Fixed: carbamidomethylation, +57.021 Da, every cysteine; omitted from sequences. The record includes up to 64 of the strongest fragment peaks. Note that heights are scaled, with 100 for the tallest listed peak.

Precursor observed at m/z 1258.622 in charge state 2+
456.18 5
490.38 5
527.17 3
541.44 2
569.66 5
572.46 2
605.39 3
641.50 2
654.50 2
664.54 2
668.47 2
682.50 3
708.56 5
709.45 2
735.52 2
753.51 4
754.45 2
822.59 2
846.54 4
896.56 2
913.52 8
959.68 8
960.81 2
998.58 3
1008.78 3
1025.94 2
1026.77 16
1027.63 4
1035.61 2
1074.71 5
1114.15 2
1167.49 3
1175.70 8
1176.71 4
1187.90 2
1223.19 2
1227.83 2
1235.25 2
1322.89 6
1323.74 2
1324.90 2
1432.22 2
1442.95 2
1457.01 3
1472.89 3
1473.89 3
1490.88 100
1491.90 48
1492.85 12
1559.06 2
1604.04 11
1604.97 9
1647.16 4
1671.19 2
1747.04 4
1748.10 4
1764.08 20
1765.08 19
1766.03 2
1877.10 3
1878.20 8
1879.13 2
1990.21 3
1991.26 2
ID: APSGVDLICIPAFTDIQIDGEER (confidence 0.99)
Mods: only the fixed ones
Elemental formula: C109H174N28O38S
Monoisotopic mass: 2515.2265 Da
Backbone bonds with an ion: 13 of 22
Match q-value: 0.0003
Organism: Bacillus subtilis
Measured neutral mass: 2515.229 Da
Termini: one end was not made by the enzyme
Annotated peaks: y4 (490.38); y5 (605.39); b8-H2O (735.52); b8 (753.51); b8 iso1 (754.45); y7 (846.54); b9 (913.52); y8 (959.68); y8 iso1 (960.81); a10 (998.58); b10-H2O (1008.78); b10 (1026.77); b10 iso1 (1027.63); y9 (1074.71); y10 (1175.70); y22^2+ (1223.19); y11 (1322.89); b14 (1442.95); y13-H2O (1472.89); y13-NH3 (1473.89); y13 (1490.88); y13 iso1 (1491.90); y14 (1604.04); y14 iso1 (1604.97); b16 (1671.19); y15-NH3 (1747.04); y15-NH3 iso1 (1748.10); y15 (1764.08); y15 iso1 (1765.08); y16 (1877.10); y17 (1990.21); y17 iso1 (1991.26)

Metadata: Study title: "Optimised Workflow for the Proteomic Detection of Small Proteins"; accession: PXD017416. This one is from Bacillus subtilis subsp. subtilis str. 168. Conditions of this sample: strain: 168 trp+; material: cells (intracellular proteins); extract: Arg-C digest; method: LTQ Orbitrap Elite, CID. Fragmentation was carried out by CID. Fragment tolerance: 0.5 m/z.